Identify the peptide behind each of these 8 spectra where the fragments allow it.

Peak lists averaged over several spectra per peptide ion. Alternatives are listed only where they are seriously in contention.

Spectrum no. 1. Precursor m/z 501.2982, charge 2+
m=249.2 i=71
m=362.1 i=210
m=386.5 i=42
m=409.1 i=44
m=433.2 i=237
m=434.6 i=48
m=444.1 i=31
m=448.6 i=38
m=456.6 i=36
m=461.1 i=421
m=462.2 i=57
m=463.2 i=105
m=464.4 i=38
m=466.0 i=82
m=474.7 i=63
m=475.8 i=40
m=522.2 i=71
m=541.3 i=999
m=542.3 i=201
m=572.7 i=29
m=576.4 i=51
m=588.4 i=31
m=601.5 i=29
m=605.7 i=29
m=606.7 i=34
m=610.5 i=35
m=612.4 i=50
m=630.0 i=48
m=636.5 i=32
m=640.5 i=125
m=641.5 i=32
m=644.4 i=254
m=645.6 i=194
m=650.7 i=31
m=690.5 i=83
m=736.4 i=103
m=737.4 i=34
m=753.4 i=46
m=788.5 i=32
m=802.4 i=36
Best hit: Q[Gln->pyro-Glu]HLVPAVVR, probability 0.95
Modifications: cyclisation to pyroglutamate on Q1; Explained intensity: 62%
Matched peaks:
m=249.2 i=71 = b2
m=362.1 i=210 = b3
m=386.5 i=42 = n/a
m=409.1 i=44 = n/a
m=433.2 i=237 = a4
m=434.6 i=48 = n/a
m=444.1 i=31 = n/a
m=448.6 i=38 = n/a
m=456.6 i=36 = n/a
m=461.1 i=421 = b4
m=462.2 i=57 = b4 isotope
m=463.2 i=105 = n/a
m=464.4 i=38 = n/a
m=466.0 i=82 = n/a
m=474.7 i=63 = n/a
m=475.8 i=40 = n/a
m=522.2 i=71 = n/a
m=541.3 i=999 = y5
m=542.3 i=201 = y5 isotope
m=572.7 i=29 = n/a
m=576.4 i=51 = n/a
m=588.4 i=31 = n/a
m=601.5 i=29 = n/a
m=605.7 i=29 = n/a
m=606.7 i=34 = n/a
m=610.5 i=35 = n/a
m=612.4 i=50 = b6-NH3
m=630.0 i=48 = n/a
m=636.5 i=32 = n/a
m=640.5 i=125 = y6
m=641.5 i=32 = y6 isotope
m=644.4 i=254 = n/a
m=645.6 i=194 = n/a
m=650.7 i=31 = n/a
m=690.5 i=83 = n/a
m=736.4 i=103 = y7-NH3
m=737.4 i=34 = y7-NH3 isotope
m=753.4 i=46 = y7
m=788.5 i=32 = n/a
m=802.4 i=36 = n/a

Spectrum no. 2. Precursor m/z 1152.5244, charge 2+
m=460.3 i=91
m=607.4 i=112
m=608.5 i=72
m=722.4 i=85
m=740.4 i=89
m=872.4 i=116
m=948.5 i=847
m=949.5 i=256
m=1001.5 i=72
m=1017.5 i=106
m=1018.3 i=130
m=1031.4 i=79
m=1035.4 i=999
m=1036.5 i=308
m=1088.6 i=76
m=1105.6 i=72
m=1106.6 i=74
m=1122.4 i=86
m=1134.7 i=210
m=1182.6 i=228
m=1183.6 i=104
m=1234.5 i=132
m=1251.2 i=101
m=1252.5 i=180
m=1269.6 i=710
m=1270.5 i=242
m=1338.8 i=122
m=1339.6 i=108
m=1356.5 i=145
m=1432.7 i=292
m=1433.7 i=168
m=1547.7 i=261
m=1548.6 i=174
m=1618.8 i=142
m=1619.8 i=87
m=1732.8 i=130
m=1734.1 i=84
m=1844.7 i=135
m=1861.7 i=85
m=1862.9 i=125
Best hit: NQSIENADYSFSPEDFSVVR, probability 0.99
Modifications: none; Explained intensity: 81%
Matched peaks:
m=460.3 i=91 = y4
m=607.4 i=112 = y5
m=608.5 i=72 = n/a
m=722.4 i=85 = y6
m=740.4 i=89 = b7-NH3
m=872.4 i=116 = b8
m=948.5 i=847 = y8
m=949.5 i=256 = y8 isotope
m=1001.5 i=72 = n/a
m=1017.5 i=106 = y9-H2O or b9-H2O
m=1018.3 i=130 = b9-NH3
m=1031.4 i=79 = y18^2+
m=1035.4 i=999 = b9 or y9
m=1036.5 i=308 = n/a
m=1088.6 i=76 = n/a
m=1105.6 i=72 = b10-NH3
m=1106.6 i=74 = n/a
m=1122.4 i=86 = b10
m=1134.7 i=210 = n/a
m=1182.6 i=228 = y10
m=1183.6 i=104 = y10 isotope
m=1234.5 i=132 = n/a
m=1251.2 i=101 = n/a
m=1252.5 i=180 = b11-NH3
m=1269.6 i=710 = y11
m=1270.5 i=242 = y11 isotope
m=1338.8 i=122 = n/a
m=1339.6 i=108 = n/a
m=1356.5 i=145 = b12
m=1432.7 i=292 = y12
m=1433.7 i=168 = y12 isotope
m=1547.7 i=261 = y13
m=1548.6 i=174 = y13 isotope
m=1618.8 i=142 = y14
m=1619.8 i=87 = y14 isotope
m=1732.8 i=130 = y15
m=1734.1 i=84 = n/a
m=1844.7 i=135 = b16
m=1861.7 i=85 = y16
m=1862.9 i=125 = n/a

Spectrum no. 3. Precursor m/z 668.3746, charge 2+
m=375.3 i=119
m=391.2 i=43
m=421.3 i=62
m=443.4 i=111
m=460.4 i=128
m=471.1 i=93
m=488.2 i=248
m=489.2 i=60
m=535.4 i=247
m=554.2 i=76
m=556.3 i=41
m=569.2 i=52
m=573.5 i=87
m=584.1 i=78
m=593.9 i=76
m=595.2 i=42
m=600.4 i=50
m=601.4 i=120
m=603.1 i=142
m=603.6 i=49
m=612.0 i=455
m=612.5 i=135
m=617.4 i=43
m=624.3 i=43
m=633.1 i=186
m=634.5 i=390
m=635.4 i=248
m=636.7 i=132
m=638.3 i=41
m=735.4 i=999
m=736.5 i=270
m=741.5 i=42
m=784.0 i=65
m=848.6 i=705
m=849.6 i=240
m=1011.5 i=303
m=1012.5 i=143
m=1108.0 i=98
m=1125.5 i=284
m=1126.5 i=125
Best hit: LPNYLTVNFVR, probability 0.99
Modifications: none; Explained intensity: 72%
Matched peaks:
m=375.3 i=119 = n/a
m=391.2 i=43 = n/a
m=421.3 i=62 = y3
m=443.4 i=111 = n/a
m=460.4 i=128 = a4
m=471.1 i=93 = b4-NH3
m=488.2 i=248 = b4
m=489.2 i=60 = b4 isotope
m=535.4 i=247 = y4
m=554.2 i=76 = n/a
m=556.3 i=41 = n/a
m=569.2 i=52 = n/a
m=573.5 i=87 = n/a
m=584.1 i=78 = n/a
m=593.9 i=76 = n/a
m=595.2 i=42 = n/a
m=600.4 i=50 = n/a
m=601.4 i=120 = b5
m=603.1 i=142 = n/a
m=603.6 i=49 = n/a
m=612.0 i=455 = y10^2+
m=612.5 i=135 = n/a
m=617.4 i=43 = y5-NH3
m=624.3 i=43 = n/a
m=633.1 i=186 = n/a
m=634.5 i=390 = y5
m=635.4 i=248 = n/a
m=636.7 i=132 = n/a
m=638.3 i=41 = n/a
m=735.4 i=999 = y6
m=736.5 i=270 = y6 isotope
m=741.5 i=42 = n/a
m=784.0 i=65 = n/a
m=848.6 i=705 = y7
m=849.6 i=240 = y7 isotope
m=1011.5 i=303 = y8
m=1012.5 i=143 = y8 isotope
m=1108.0 i=98 = n/a
m=1125.5 i=284 = y9
m=1126.5 i=125 = y9 isotope

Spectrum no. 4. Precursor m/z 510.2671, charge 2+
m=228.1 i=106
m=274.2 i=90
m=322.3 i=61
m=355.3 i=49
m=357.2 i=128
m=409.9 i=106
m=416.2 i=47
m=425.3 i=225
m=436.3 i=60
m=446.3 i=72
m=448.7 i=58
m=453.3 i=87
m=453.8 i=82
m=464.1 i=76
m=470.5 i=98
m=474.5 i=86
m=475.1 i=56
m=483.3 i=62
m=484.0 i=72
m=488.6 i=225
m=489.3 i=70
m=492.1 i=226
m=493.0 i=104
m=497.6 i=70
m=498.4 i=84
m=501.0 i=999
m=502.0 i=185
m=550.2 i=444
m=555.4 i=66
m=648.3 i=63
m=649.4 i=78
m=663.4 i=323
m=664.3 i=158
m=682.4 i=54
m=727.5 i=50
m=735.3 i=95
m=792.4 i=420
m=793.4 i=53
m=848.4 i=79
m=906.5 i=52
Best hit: LNEINNFR, probability 0.99
Modifications: none; Explained intensity: 54%
Matched peaks:
m=228.1 i=106 = b2
m=274.2 i=90 = n/a
m=322.3 i=61 = y2
m=355.3 i=49 = n/a
m=357.2 i=128 = b3
m=409.9 i=106 = n/a
m=416.2 i=47 = n/a
m=425.3 i=225 = n/a
m=436.3 i=60 = y3
m=446.3 i=72 = n/a
m=448.7 i=58 = n/a
m=453.3 i=87 = b4-NH3
m=453.8 i=82 = y7^2+
m=464.1 i=76 = n/a
m=470.5 i=98 = n/a
m=474.5 i=86 = n/a
m=475.1 i=56 = n/a
m=483.3 i=62 = n/a
m=484.0 i=72 = n/a
m=488.6 i=225 = n/a
m=489.3 i=70 = n/a
m=492.1 i=226 = n/a
m=493.0 i=104 = n/a
m=497.6 i=70 = n/a
m=498.4 i=84 = n/a
m=501.0 i=999 = precursor-H2O^2+
m=502.0 i=185 = n/a
m=550.2 i=444 = y4
m=555.4 i=66 = n/a
m=648.3 i=63 = n/a
m=649.4 i=78 = n/a
m=663.4 i=323 = y5
m=664.3 i=158 = y5 isotope
m=682.4 i=54 = n/a
m=727.5 i=50 = n/a
m=735.3 i=95 = n/a
m=792.4 i=420 = y6
m=793.4 i=53 = y6 isotope
m=848.4 i=79 = n/a
m=906.5 i=52 = y7

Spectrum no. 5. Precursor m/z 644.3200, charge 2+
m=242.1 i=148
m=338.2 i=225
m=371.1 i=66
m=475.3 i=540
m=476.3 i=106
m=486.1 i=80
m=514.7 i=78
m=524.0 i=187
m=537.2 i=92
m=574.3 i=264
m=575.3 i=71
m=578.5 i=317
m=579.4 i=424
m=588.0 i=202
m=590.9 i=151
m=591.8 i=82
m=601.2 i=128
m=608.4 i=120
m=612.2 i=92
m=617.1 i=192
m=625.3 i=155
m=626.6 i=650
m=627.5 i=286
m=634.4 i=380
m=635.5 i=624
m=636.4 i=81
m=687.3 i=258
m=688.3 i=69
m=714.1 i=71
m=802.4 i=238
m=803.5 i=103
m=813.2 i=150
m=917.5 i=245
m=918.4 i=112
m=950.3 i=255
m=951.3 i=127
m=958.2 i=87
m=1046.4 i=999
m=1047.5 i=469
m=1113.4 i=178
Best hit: IQEDDLVHYR, probability 0.99
Modifications: none; Explained intensity: 66%
Matched peaks:
m=242.1 i=148 = b2
m=338.2 i=225 = y2
m=371.1 i=66 = b3
m=475.3 i=540 = y3
m=476.3 i=106 = y3 isotope
m=486.1 i=80 = b4
m=514.7 i=78 = y8-H2O^2+
m=524.0 i=187 = y8^2+
m=537.2 i=92 = n/a
m=574.3 i=264 = y4
m=575.3 i=71 = y4 isotope
m=578.5 i=317 = n/a
m=579.4 i=424 = n/a
m=588.0 i=202 = y9^2+
m=590.9 i=151 = n/a
m=591.8 i=82 = n/a
m=601.2 i=128 = b5
m=608.4 i=120 = n/a
m=612.2 i=92 = n/a
m=617.1 i=192 = n/a
m=625.3 i=155 = n/a
m=626.6 i=650 = n/a
m=627.5 i=286 = n/a
m=634.4 i=380 = n/a
m=635.5 i=624 = precursor-H2O^2+
m=636.4 i=81 = n/a
m=687.3 i=258 = y5
m=688.3 i=69 = y5 isotope
m=714.1 i=71 = b6
m=802.4 i=238 = y6
m=803.5 i=103 = y6 isotope
m=813.2 i=150 = b7
m=917.5 i=245 = y7
m=918.4 i=112 = y7 isotope
m=950.3 i=255 = b8
m=951.3 i=127 = b8 isotope
m=958.2 i=87 = n/a
m=1046.4 i=999 = y8
m=1047.5 i=469 = y8 isotope
m=1113.4 i=178 = b9

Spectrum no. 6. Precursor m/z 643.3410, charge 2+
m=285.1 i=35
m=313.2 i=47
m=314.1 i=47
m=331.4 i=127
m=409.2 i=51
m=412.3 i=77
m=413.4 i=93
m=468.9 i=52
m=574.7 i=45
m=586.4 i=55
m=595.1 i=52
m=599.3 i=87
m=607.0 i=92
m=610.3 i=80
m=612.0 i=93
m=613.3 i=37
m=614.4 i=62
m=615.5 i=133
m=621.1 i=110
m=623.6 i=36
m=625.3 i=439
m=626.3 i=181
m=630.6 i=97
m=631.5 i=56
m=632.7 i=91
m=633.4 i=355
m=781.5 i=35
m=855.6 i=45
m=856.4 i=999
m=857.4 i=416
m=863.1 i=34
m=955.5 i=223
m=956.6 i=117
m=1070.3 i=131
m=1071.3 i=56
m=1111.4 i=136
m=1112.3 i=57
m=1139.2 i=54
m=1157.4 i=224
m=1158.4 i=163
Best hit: KSDVPEQIVDR, probability 0.99
Modifications: none; Explained intensity: 56%
Matched peaks:
m=285.1 i=35 = n/a
m=313.2 i=47 = b3-H2O
m=314.1 i=47 = n/a
m=331.4 i=127 = b3
m=409.2 i=51 = n/a
m=412.3 i=77 = b4-H2O
m=413.4 i=93 = b4-NH3
m=468.9 i=52 = n/a
m=574.7 i=45 = n/a
m=586.4 i=55 = n/a
m=595.1 i=52 = n/a
m=599.3 i=87 = n/a
m=607.0 i=92 = n/a
m=610.3 i=80 = n/a
m=612.0 i=93 = n/a
m=613.3 i=37 = y5-NH3
m=614.4 i=62 = n/a
m=615.5 i=133 = n/a
m=621.1 i=110 = n/a
m=623.6 i=36 = n/a
m=625.3 i=439 = n/a
m=626.3 i=181 = n/a
m=630.6 i=97 = y5
m=631.5 i=56 = n/a
m=632.7 i=91 = n/a
m=633.4 i=355 = n/a
m=781.5 i=35 = n/a
m=855.6 i=45 = n/a
m=856.4 i=999 = y7
m=857.4 i=416 = y7 isotope
m=863.1 i=34 = n/a
m=955.5 i=223 = y8
m=956.6 i=117 = y8 isotope
m=1070.3 i=131 = y9
m=1071.3 i=56 = y9 isotope
m=1111.4 i=136 = b10
m=1112.3 i=57 = b10 isotope
m=1139.2 i=54 = n/a
m=1157.4 i=224 = y10
m=1158.4 i=163 = y10 isotope

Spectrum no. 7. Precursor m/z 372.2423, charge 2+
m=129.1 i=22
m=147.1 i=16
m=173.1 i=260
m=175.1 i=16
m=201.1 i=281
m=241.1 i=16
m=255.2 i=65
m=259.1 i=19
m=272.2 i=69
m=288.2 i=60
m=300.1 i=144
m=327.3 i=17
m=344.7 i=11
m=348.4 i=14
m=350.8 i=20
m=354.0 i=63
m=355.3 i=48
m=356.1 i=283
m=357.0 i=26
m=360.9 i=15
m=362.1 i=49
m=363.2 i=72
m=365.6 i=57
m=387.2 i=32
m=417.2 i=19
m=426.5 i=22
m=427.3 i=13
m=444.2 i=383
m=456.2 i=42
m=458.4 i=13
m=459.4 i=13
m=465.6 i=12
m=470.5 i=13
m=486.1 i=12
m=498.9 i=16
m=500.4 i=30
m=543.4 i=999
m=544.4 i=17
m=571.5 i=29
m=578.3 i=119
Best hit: SLVGVLR, probability 0.99
Modifications: none; Explained intensity: 67%
Matched peaks:
m=129.1 i=22 = n/a
m=147.1 i=16 = n/a
m=173.1 i=260 = a2
m=175.1 i=16 = n/a
m=201.1 i=281 = b2
m=241.1 i=16 = n/a
m=255.2 i=65 = n/a
m=259.1 i=19 = n/a
m=272.2 i=69 = n/a
m=288.2 i=60 = y2
m=300.1 i=144 = b3
m=327.3 i=17 = n/a
m=344.7 i=11 = n/a
m=348.4 i=14 = n/a
m=350.8 i=20 = n/a
m=354.0 i=63 = n/a
m=355.3 i=48 = n/a
m=356.1 i=283 = n/a
m=357.0 i=26 = n/a
m=360.9 i=15 = n/a
m=362.1 i=49 = n/a
m=363.2 i=72 = precursor-H2O^2+
m=365.6 i=57 = n/a
m=387.2 i=32 = y3
m=417.2 i=19 = n/a
m=426.5 i=22 = n/a
m=427.3 i=13 = n/a
m=444.2 i=383 = y4
m=456.2 i=42 = b5
m=458.4 i=13 = n/a
m=459.4 i=13 = n/a
m=465.6 i=12 = n/a
m=470.5 i=13 = n/a
m=486.1 i=12 = n/a
m=498.9 i=16 = n/a
m=500.4 i=30 = n/a
m=543.4 i=999 = y5
m=544.4 i=17 = y5 isotope
m=571.5 i=29 = n/a
m=578.3 i=119 = n/a

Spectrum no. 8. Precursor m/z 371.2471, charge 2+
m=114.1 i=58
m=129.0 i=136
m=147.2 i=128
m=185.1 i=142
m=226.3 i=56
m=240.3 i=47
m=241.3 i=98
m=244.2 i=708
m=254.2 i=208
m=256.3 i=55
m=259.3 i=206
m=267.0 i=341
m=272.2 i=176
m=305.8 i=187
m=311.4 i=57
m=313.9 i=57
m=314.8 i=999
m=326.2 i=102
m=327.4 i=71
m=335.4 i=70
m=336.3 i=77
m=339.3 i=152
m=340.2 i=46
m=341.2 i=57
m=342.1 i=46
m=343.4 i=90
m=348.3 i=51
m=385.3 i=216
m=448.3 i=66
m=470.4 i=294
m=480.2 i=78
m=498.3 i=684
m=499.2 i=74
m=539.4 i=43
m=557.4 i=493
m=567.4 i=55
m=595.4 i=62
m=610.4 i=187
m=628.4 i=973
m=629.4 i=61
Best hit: LSALIPK, probability 0.75; or LASLIPK, probability 0.25
The peaks leave doubt about the order of one residue pair.
Matched peaks, taking the likeliest candidate:
m=114.1 i=58 = n/a
m=129.0 i=136 = n/a
m=147.2 i=128 = y1
m=185.1 i=142 = n/a
m=226.3 i=56 = n/a
m=240.3 i=47 = n/a
m=241.3 i=98 = n/a
m=244.2 i=708 = y2 or a3
m=254.2 i=208 = b3-H2O
m=256.3 i=55 = n/a
m=259.3 i=206 = n/a
m=267.0 i=341 = n/a
m=272.2 i=176 = b3
m=305.8 i=187 = y6-H2O^2+
m=311.4 i=57 = n/a
m=313.9 i=57 = n/a
m=314.8 i=999 = y6^2+
m=326.2 i=102 = n/a
m=327.4 i=71 = n/a
m=335.4 i=70 = n/a
m=336.3 i=77 = n/a
m=339.3 i=152 = y3-H2O
m=340.2 i=46 = n/a
m=341.2 i=57 = n/a
m=342.1 i=46 = n/a
m=343.4 i=90 = n/a
m=348.3 i=51 = n/a
m=385.3 i=216 = b4
m=448.3 i=66 = n/a
m=470.4 i=294 = y4
m=480.2 i=78 = n/a
m=498.3 i=684 = b5
m=499.2 i=74 = b5 isotope
m=539.4 i=43 = n/a
m=557.4 i=493 = n/a
m=567.4 i=55 = a6
m=595.4 i=62 = b6
m=610.4 i=187 = y6-H2O
m=628.4 i=973 = y6
m=629.4 i=61 = y6 isotope

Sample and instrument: Derived from Schizosaccharomyces pombe. For these spectra the fragmentation method was CID. MS2 resolution: low (0.5 m/z tolerance).